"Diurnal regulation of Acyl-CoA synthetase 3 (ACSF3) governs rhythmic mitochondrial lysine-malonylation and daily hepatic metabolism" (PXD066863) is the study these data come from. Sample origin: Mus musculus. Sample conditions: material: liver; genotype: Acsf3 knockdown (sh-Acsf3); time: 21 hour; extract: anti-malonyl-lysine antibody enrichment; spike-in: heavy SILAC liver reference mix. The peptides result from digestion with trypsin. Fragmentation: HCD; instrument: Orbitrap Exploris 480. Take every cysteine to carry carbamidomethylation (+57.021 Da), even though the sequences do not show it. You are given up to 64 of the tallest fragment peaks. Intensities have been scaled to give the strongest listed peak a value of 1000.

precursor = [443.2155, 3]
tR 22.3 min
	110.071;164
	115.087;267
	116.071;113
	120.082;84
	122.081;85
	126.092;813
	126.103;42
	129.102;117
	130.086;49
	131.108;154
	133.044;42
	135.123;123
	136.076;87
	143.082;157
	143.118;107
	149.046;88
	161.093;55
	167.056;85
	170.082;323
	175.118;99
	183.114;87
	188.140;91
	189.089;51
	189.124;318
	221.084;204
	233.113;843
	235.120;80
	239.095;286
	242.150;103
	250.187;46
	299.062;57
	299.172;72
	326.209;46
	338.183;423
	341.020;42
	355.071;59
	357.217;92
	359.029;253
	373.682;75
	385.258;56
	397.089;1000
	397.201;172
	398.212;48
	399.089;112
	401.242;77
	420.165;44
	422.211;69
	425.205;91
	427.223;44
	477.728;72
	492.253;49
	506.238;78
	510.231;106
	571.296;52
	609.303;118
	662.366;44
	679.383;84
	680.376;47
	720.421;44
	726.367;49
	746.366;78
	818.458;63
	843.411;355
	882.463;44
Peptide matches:
1) AAK[Malonyl]QPHVGDYR 0.90
Mods: malonylation on K3 | Chemical formula: C57H86N18O19 | Theoretical neutral mass: 1326.6317 Da | Error: -5.3 ppm | Intensity explained: 23% | Backbone bonds with an ion: 7 of 10 | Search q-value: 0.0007 | Source protein: Proteasome activator complex subunit 1 (Psme1, P97371) | Position in protein: 188-198 | Measured neutral mass: 1326.625 Da
Fragment assignments:
- 110.071: Imm-H
- 115.087: a2
- 136.076: Imm-Y
- 143.082: b2
- 175.118: y1
- 338.183: y2
- 373.682: y6^2
- 422.211: y7^2
- 477.728: y8-NH3^2
- 506.238: internal PHVGD
- 510.231: y4
- 609.303: y5
- 746.366: y6
- 843.411: y7